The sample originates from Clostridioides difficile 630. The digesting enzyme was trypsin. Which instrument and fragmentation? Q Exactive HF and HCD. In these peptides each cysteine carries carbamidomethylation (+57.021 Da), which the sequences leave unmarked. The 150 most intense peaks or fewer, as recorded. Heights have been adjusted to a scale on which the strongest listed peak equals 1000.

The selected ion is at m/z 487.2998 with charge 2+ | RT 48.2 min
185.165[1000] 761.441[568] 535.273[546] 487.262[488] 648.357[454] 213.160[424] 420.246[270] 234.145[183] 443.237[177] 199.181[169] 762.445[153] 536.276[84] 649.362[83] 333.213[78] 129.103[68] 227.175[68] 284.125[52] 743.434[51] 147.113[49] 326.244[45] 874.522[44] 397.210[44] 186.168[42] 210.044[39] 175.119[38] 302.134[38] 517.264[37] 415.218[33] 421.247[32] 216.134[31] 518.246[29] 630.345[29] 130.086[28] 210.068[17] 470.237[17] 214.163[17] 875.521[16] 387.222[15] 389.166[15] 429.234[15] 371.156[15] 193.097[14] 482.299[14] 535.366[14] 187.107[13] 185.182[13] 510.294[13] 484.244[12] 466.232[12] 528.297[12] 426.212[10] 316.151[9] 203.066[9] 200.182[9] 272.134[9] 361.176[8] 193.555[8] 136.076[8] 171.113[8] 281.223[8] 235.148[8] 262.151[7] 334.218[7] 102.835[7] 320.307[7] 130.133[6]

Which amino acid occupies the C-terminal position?
K = lysine.

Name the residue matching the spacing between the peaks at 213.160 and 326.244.
The step is 113.084; leucine or isoleucine (L/I) has residue mass 113.084 and matches it.

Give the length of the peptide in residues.
Length: 9 residues.

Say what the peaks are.
* 129.103 = y1-H2O
* 130.086 = y1-NH3
* 147.113 = y1
* 185.165 = a2
* 186.168 = a2 iso1
* 187.107 = int SV
* 199.181 = int II-CO
* 203.066 = int DS
* 213.160 = b2
* 214.163 = b2 iso1
* 216.134 = y2-H2O
* 227.175 = int II
* 234.145 = y2
* 235.148 = y2 iso1
* 284.125 = int DSV-H2O
* 302.134 = int DSV
* 316.151 = int IDS
* 326.244 = b3
* 333.213 = y3
* 334.218 = y3 iso1
* 389.166 = int DSVS
* 415.218 = int IDSV
* 420.246 = y4
* 421.247 = y4 iso1
* 429.234 = int IIDS
* 517.264 = y5-H2O
* 518.246 = y5-NH3
* 535.273 = y5
* 536.276 = y5 iso1
* 630.345 = y6-H2O
* 648.357 = y6
* 649.362 = y6 iso1
* 743.434 = y7-H2O
* 761.441 = y7
* 762.445 = y7 iso1
* 874.522 = y8
* 875.521 = y8 iso1

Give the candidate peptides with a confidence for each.
VIIIDSVSK (confident, 99%)

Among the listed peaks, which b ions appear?
b2 and b3.

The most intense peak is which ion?
The ion a2 accounts for m/z 185.165: the first 2 residues (VI), charge 1+, minus CO.

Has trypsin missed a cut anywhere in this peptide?
Count: 0.